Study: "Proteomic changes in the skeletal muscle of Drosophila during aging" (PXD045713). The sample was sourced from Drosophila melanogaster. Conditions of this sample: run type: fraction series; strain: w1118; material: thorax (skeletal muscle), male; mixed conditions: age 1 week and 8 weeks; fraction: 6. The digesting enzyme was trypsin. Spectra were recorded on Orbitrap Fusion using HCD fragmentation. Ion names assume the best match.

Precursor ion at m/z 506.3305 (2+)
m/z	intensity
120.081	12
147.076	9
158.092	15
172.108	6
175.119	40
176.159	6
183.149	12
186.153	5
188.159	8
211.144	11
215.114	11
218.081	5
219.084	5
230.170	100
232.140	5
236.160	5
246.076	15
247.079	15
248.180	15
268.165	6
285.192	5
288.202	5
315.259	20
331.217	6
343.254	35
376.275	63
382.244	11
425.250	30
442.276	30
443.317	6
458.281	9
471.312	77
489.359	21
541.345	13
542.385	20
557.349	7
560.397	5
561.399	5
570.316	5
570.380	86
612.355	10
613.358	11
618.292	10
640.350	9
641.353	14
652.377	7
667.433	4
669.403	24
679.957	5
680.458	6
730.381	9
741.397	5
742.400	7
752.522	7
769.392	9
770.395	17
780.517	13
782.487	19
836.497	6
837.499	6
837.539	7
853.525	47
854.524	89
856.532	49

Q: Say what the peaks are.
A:
y(1)+: 175.119
y(2)+: 232.140
y(4)+: 442.276
y(5)+: 541.345
y(6)+: 669.403
b(1)+: 343.254
b(2)+: 471.312
b(3)+: 570.380
b(4)+: 667.433
b(5)+: 780.517
b(6)+: 837.539
y(1)-NH3+: 158.092
y(2)-NH3+: 215.114
y(4)-NH3+: 425.250
y(6)-NH3+: 652.377
a(1)+: 315.259
a(2)+: 443.317
a(3)+: 542.385
a(5)+: 752.522
internal-PLG: 268.165
intact tag: 230.170

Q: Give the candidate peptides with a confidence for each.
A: [TMT6plex]-LQVPLGR
Certainty: near certain

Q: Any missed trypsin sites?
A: Missed cleavages: none.

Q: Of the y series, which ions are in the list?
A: y1, y2, y4, y5 and y6.

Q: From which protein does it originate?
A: Medium-chain acyl-CoA ligase ACSF2, mitochondrial (Acsf2, Q9VMR6), residues 340 to 346.

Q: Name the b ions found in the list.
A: b1, b2, b3, b4, b5 and b6.